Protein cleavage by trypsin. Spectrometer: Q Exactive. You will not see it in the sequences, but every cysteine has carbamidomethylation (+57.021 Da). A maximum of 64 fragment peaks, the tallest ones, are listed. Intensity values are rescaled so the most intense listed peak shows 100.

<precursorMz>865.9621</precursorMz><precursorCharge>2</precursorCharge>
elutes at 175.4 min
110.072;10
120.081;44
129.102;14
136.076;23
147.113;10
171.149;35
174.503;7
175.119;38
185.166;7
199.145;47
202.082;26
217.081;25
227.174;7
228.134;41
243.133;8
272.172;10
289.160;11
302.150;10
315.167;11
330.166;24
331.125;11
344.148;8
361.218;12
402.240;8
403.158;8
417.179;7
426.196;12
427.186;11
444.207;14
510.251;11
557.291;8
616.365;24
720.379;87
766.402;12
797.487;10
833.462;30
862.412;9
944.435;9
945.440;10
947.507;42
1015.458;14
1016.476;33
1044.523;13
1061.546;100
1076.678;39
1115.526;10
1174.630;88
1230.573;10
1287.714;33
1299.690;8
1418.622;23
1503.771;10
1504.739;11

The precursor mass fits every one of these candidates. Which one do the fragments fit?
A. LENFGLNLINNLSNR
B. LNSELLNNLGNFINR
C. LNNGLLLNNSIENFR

B (LNSELLNNLGNFINR).

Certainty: 99%
Fragment matches: 1061.546: y9; 1174.630: y10; 720.379: y6; 120.081: Imm-F; 947.507: y8; 228.134: b2; 175.119: y1; 1287.714: y11; 833.462: y7; 202.082: int. NS; 217.081: int. SE; 330.166: int. SEL; 444.207: b4; 1044.523: y9-NH3; 766.402: b7-H2O; 426.196: b4-H2O; 315.167: b3; 331.125: int. NSE; 289.160: y2; 427.186: b4-NH3; 1503.771: y13; 557.291: b5; 402.240: y3; 243.133: int. EL; 227.174: int. LL